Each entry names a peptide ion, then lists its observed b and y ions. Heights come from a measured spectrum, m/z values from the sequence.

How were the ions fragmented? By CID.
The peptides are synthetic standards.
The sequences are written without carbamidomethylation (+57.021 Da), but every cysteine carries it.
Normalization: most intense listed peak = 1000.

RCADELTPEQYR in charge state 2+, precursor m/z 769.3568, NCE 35
317.139:10 b2
338.182:30 y2
373.169:10 b6++
388.176:50 b3
466.241:220 y3
503.203:880 b4
518.259:50 y8++
595.283:20 y4
600.769:30 b10++
611.291:10 y10++
632.246:190 b5
691.306:20 y11++
692.336:190 y5
745.330:70 b6
793.384:70 y6
846.377:270 b7
906.468:220 y7
1035.510:1000 y8
1072.473:270 b9
1150.537:60 y9
1200.531:80 b10
1221.575:80 y10
1363.595:80 b11
1381.605:80 y11

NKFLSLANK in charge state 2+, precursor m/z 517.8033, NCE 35
223.142:10 y4++
243.145:180 b2
261.156:50 y2
332.193:50 y3
352.211:20 b6++
390.214:240 b3
445.277:70 y4
460.782:180 y8++
503.298:250 b4
532.309:210 y5
590.330:30 b5
645.393:510 y6
703.414:40 b6
774.451:50 b7
792.461:1000 y7
888.494:100 b8

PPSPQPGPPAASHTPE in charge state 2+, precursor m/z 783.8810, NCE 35
245.113:50 y2
282.145:10 b3
346.161:20 y3
379.198:20 b4
507.256:70 b5
570.252:10 y5
604.309:10 b6
611.304:140 b13++
641.289:30 y6
643.312:20 y13++
661.828:1000 b14++
686.828:20 y14++
710.354:50 b15++
712.326:40 y7
735.355:30 y15++
906.432:20 y9
926.473:20 b10
997.510:40 b11
1060.506:70 y11
1084.542:60 b12
1221.601:40 b13
1285.617:20 y13
1322.649:90 b14

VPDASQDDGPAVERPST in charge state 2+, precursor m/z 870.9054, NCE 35
304.150:50 y3
312.155:50 b3
383.193:60 b4
460.251:270 y4
470.225:40 b5
572.267:10 y11++
589.294:570 y5
598.283:70 b6
679.813:20 y13++
688.362:310 y6
713.310:250 b7
715.331:20 y14++
719.334:190 b14++
759.400:30 y7
767.860:60 b15++
772.845:10 y15++
811.376:160 b16++
821.371:730 y16++
828.337:650 b8
856.452:180 y8
885.358:40 b9
913.474:1000 y9
982.411:10 b10
1028.501:370 y10
1053.448:130 b11
1143.528:300 y11
1152.517:230 b12
1271.586:120 y12
1281.559:130 b13
1358.618:170 y13
1429.655:100 y14
1437.661:220 b14
1544.682:60 y15

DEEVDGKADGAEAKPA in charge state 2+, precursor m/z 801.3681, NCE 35
245.077:184 b2
315.203:92 y3
374.119:368 b3
386.240:118 y4
422.688:66 b8++
473.188:237 b4
507.764:145 y11++
508.712:66 b10++
515.282:132 y5
544.231:79 b11++
565.278:197 y12++
586.320:66 y6
588.215:329 b5
608.752:39 b12++
614.812:145 y13++
643.341:487 y7
644.270:250 b13++
645.236:132 b6
679.333:368 y14++
708.318:237 b14++
743.855:1000 y15++
756.844:171 b15++
758.368:263 y8
773.331:237 b7
829.405:250 y9
844.368:171 b8
957.500:79 y10
959.395:368 b9
1014.521:671 y11
1016.417:145 b10
1087.454:171 b11
1129.548:316 y12
1216.496:382 b12
1228.617:105 y13
1287.534:776 b13
1357.659:39 y14
1415.629:619 b14

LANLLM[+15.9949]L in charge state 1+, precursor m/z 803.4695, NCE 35
279.137:70 y2
299.171:90 b3
392.221:220 y3
412.255:230 b4
505.305:70 y4
525.340:830 b5
619.348:210 y5
672.375:1000 b6
690.385:90 y6

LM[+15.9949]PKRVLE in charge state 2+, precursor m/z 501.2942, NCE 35
243.641:70 b4++
261.145:160 y2
371.226:250 b6++
427.768:70 b7++
444.752:100 y7++
516.314:30 y4
644.409:10 y5
741.462:1000 y6